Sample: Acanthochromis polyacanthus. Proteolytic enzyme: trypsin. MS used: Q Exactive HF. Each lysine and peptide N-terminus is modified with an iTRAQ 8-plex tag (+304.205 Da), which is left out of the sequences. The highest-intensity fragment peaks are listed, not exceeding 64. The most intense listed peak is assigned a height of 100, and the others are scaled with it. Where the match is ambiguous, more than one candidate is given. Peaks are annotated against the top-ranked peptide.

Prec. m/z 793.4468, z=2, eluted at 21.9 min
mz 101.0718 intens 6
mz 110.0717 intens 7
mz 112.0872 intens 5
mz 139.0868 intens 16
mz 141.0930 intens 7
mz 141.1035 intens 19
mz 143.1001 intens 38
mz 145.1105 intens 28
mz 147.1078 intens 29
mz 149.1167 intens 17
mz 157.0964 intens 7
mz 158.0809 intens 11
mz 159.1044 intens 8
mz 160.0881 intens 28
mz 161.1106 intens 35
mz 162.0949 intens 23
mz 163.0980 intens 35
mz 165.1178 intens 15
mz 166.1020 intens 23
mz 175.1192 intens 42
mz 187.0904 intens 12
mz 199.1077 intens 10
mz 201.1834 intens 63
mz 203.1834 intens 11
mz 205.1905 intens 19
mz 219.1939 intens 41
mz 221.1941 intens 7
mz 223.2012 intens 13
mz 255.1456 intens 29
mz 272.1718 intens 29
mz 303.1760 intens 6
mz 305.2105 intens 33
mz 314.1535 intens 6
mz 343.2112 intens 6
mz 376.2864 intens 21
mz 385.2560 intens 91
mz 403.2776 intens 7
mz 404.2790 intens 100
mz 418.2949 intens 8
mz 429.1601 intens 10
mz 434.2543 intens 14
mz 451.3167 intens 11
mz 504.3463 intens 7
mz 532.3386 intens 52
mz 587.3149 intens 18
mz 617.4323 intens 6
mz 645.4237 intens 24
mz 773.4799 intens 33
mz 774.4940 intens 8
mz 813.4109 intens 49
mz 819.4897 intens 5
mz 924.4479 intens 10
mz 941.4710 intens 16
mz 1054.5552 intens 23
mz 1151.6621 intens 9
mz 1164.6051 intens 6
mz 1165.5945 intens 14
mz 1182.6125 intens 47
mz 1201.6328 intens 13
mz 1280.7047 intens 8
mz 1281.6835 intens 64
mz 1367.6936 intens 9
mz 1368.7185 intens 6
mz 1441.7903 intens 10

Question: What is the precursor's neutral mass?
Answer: Take the m/z, subtract 1.00728, multiply what remains by 2, and you get 1584.879 Da.

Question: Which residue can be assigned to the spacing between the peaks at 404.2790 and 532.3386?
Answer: With a residue mass of 128.0586, glutamine (Q) matches the gap of 128.0596.

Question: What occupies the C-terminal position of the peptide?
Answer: Arginine [R].

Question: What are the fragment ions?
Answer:
101.0718 → imm(Q)
112.0872 → imm(R-NH3)
175.1192 → y1
255.1456 → y2-NH3
272.1718 → y2
305.2105 → cleaved tag
376.2864 → a1
385.2560 → y3
404.2790 → b1
429.1601 → internal PESD
504.3463 → a2
532.3386 → b2
587.3149 → y5
617.4323 → a3
645.4237 → b3
773.4799 → b4
813.4109 → y7
924.4479 → y8-NH3
941.4710 → y8
1054.5552 → y9
1164.6051 → y10-H2O
1165.5945 → y10-NH3
1182.6125 → y10
1201.6328 → b8

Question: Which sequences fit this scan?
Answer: VQIQPESDLPR
Reliability: 0.99

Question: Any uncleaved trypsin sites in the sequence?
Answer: There are none.

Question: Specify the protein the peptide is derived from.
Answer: Cell adhesion molecule 3 (A0A3Q1EFJ7), residues 239 to 249.

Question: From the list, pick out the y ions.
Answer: y1, y2, y3, y5, y7, y8, y9 and y10.

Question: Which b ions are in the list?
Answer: b1, b2, b3, b4 and b8.